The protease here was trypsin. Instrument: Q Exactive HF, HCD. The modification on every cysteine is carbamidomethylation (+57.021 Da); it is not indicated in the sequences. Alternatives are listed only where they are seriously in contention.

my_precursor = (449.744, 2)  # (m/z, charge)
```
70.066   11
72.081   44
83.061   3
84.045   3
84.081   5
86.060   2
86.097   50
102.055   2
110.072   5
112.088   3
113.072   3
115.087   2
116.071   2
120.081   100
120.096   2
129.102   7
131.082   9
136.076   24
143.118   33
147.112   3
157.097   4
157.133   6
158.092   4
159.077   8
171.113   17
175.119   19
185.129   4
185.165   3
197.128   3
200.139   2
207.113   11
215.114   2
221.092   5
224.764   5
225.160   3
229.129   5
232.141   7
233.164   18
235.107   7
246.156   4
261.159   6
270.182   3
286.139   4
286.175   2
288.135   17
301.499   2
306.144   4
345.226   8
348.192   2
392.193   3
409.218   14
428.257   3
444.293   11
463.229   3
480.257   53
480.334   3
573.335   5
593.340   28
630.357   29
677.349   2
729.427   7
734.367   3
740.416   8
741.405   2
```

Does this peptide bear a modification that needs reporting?
Negative.

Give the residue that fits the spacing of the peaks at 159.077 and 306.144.
Gap 147.067: phenylalanine (F), residue mass 147.068.

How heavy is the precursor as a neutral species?
The calculation (m/z − 1.00728) × 2 returns 897.473 Da.

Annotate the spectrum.
175.119  y(1) +R
246.156  y(2) +A
409.218  y(3) +Y
480.257  y(4) +A
593.340  y(5) +L
740.416  y(6) +F
159.077  b(2) +AS
306.144  b(3) +F
158.092  y(1)-NH3
229.129  y(2)-NH3
392.193  y(3)-NH3
463.229  y(4)-NH3
288.135  b(3)-H2O
131.082  a(2)
157.133  int LA-CO
185.129  int LA
207.113  int SF-CO
233.164  int FL-CO
235.107  int SF
261.159  int FL
348.192  int SFL
86.097  immonium L/I
112.088  immonium R-NH3
120.081  immonium F
136.076  immonium Y

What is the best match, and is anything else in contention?
ASFLAYAR
Certainty: 99%
Runners-up: none close
Apparently also in the isolation window: GLVGEVIGR [z=2] - b(2) 171.113, y(2) 232.141, b(3) 270.182, y(3) 345.226, y(4) 444.293, y(5) 573.335, y(6) 630.357, y(7) 729.427